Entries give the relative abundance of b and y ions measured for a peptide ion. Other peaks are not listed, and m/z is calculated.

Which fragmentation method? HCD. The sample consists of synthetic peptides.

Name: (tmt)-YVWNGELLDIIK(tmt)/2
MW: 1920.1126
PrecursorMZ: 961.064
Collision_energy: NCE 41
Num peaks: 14
376.276 689 y1+
393.234 999 b1+
489.360 210 y2+
492.302 559 b2+
602.444 330 y3+
678.381 90 b3+
717.471 70 y4+
792.424 180 b4+
830.555 60 y5+
943.639 80 y6+
978.488 230 b6+
1091.572 100 b7+
1129.703 60 y8+
1319.683 260 b9+

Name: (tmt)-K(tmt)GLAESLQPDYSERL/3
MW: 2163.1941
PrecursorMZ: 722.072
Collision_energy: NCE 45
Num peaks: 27
132.102 20 y1+
288.203 250 y2+
294.218 50 b1++
322.728 220 b2++
379.270 430 b3++
414.789 340 b4++
417.246 50 y3+
479.310 999 b5++
504.278 100 y4+
522.826 699 b6++
579.368 140 b7++
587.428 140 b1+
643.398 70 b8++
644.450 120 b2+
667.341 589 y5+
749.438 20 b10++
757.534 110 b3+
782.368 90 y6+
828.571 100 b4+
879.421 220 y7+
957.613 140 b5+
1007.479 50 y8+
1044.645 100 b6+
1120.563 20 y9+
1157.729 20 b7+
1207.595 30 y10+
1285.788 20 b8+

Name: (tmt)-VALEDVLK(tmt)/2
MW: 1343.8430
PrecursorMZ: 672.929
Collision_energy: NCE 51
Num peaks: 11
329.239 999 b1+
376.276 370 y1+
400.276 809 b2+
489.360 170 y2+
513.360 230 b3+
588.428 100 y3+
642.402 140 b4+
703.455 20 y4+
757.429 549 b5+
832.498 10 y5+
856.498 20 b6+

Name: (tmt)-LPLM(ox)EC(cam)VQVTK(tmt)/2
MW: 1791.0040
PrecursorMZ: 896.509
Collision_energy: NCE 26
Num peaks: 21
343.254 999 b1+
376.276 160 y1+
440.307 20 b2+
477.323 220 y2+
553.391 60 b3+
576.392 120 y3+
620.317 30 y8++
700.427 30 b4+
704.450 160 y4+
725.386 480 y10++
803.519 60 y5+
829.469 90 b5+
963.549 110 y6+
989.500 20 b6+
1088.568 40 b7+
1092.592 100 y7+
1216.627 50 b8+
1239.627 40 y8+
1315.695 60 b9+
1416.743 30 b10+
1449.764 500 y10+

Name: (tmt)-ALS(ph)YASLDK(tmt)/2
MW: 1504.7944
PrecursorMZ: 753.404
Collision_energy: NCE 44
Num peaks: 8
301.207 999 b1+
376.276 759 y1+
414.291 240 b2+
491.303 130 y2+
604.387 60 y3+
691.419 90 y4+
762.456 50 y5+
925.519 20 y6+

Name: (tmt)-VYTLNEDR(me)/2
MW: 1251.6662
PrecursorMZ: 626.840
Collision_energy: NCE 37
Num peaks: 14
189.135 999 y1+
304.162 290 y2+
329.239 390 b1+
433.204 30 y3+
492.302 190 b2+
547.247 40 y4+
593.350 270 b3+
660.331 40 y5+
706.434 140 b4+
761.379 100 y6+
820.477 140 b5+
924.442 310 y7+
949.519 80 b6+
1064.546 190 b7+